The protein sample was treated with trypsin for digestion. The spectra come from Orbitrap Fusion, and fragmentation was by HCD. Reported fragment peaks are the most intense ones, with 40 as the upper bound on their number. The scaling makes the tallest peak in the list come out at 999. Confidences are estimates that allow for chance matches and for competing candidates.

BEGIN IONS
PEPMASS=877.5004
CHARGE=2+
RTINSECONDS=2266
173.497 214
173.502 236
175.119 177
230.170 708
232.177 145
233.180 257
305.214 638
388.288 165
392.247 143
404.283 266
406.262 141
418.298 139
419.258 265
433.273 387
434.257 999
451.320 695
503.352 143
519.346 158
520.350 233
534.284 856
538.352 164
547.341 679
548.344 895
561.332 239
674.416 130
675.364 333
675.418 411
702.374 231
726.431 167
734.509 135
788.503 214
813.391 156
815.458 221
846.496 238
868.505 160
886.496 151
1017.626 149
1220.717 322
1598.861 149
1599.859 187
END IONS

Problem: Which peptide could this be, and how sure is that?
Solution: [TMTpro]-NDPAIAAATSSK[TMTpro] - very strong, 99%

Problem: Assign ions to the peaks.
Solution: 451.32 y1, 538.35 y2, 726.43 y4, 868.51 y6, 1220.72 y10, 419.26 b1, 534.28 b2, 702.37 b4, 815.46 b5, 886.50 b6, 305.21 whole tag

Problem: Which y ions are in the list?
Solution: y1, y2, y4, y6 and y10.

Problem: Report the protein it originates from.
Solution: Zinc finger protein 532 (Zfp532, A0A0G2JZQ5), residues 302 to 313.

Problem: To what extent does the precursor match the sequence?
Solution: m/z calculated: 877.5006. Resulting error: -0.3 ppm.

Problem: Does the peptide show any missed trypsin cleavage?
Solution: Missed cleavages: none.